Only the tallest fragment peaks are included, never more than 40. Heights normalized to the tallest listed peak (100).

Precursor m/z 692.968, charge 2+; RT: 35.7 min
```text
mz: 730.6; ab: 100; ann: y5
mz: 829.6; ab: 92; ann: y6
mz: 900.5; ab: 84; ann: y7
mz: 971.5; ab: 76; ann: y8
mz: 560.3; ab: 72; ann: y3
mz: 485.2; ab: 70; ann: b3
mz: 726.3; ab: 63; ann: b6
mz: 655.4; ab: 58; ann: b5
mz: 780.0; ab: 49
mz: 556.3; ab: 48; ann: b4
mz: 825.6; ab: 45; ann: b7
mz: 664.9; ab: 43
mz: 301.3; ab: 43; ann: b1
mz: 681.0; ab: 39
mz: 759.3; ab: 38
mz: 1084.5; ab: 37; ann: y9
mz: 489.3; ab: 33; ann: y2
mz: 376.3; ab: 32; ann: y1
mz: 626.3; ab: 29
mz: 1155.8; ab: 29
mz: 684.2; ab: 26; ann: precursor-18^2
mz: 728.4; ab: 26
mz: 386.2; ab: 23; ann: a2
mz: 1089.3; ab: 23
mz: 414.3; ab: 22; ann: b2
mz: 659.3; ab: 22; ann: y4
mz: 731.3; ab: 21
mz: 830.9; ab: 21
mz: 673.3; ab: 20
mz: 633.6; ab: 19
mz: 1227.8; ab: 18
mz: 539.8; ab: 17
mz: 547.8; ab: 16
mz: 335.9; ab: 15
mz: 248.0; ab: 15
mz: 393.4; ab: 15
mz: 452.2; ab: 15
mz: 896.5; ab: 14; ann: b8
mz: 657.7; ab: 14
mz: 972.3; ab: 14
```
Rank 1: [+229.1629]-AIAAVAVALK[+229.1629] - very high, 99%
Molecular formula: C59[13C]8H119N13[15N]2O15
Explained intensity: 66%
Organism: Homo sapiens
Termini: one end was not made by the enzyme
Stretches of unproven order: none

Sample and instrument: Species sampled: Homo sapiens. Conditions of this sample: material: cell line lysate. Enzymatic digestion was performed using trypsin. Precursors were fragmented using CID; instrument: Orbitrap Fusion. The fragment scans are low resolution (about ±0.5 m/z).